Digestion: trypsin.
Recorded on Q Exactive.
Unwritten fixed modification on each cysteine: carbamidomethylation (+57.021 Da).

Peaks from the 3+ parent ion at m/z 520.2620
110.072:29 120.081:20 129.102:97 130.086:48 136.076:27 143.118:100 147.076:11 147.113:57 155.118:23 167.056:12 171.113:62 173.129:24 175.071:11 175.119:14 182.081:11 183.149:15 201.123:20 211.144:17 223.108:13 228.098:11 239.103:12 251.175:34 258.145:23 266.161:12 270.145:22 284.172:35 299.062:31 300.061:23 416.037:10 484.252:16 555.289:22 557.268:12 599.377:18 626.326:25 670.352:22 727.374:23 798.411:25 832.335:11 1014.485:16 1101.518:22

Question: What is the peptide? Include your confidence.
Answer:
1. VASSLSSEATAAAEHK	0.99

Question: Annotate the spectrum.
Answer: {"147.113": "y1+", "284.172": "y2+", "484.252": "y4+", "555.289": "y5+", "626.326": "y6+", "727.374": "y7+", "798.411": "y8+", "1014.485": "y10+", "1101.518": "y11+", "171.113": "b2+", "258.145": "b3+", "129.102": "y1-H2O+", "130.086": "y1-NH3+", "266.161": "y2-H2O+", "143.118": "a2+", "147.076": "SS-CO internal", "173.129": "SL-CO internal", "175.071": "SS internal", "201.123": "SL internal", "110.072": "imm. H"}

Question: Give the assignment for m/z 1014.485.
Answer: m/z 1014.485: y10+, the last 10 residues (SEATAAAEHK), charge 1+.

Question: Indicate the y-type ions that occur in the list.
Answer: y1, y2, y4, y5, y6, y7, y8, y10 and y11.

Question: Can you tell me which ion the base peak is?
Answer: m/z 143.118 = a2+; the first 2 residues (VA), charge 1+, minus CO.

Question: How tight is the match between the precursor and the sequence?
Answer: The theoretical m/z is 520.2618, which gives an error of +0.5 ppm.